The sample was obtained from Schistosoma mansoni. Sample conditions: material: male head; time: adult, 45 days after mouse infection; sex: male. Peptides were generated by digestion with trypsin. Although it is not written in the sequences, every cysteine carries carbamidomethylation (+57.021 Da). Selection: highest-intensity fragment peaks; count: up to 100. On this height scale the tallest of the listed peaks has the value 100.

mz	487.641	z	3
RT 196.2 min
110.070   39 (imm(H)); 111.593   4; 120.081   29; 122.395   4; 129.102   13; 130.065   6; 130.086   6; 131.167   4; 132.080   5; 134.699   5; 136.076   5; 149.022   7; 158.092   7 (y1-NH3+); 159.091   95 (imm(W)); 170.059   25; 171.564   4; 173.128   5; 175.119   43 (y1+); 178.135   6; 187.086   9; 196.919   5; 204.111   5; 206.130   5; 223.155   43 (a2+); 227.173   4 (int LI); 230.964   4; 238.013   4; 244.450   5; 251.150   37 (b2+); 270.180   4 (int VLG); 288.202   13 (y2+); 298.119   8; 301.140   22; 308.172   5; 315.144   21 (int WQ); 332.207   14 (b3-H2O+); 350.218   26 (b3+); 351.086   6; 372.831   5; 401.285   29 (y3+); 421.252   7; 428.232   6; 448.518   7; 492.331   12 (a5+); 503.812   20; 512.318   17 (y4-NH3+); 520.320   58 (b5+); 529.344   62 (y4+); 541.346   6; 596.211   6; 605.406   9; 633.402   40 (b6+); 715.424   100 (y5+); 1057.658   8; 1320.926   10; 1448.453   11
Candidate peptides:
1. HIVLGLIWQLIR | 0.99
Mods: none
Molecular formula: C71H117N19O14
Calculated monoisotopic mass: 1459.9027 Da
Matched intensity: 69%
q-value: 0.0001
Precursor neutral mass: 1459.901 Da
Order not shown by the fragments: H1-I2, L4-G5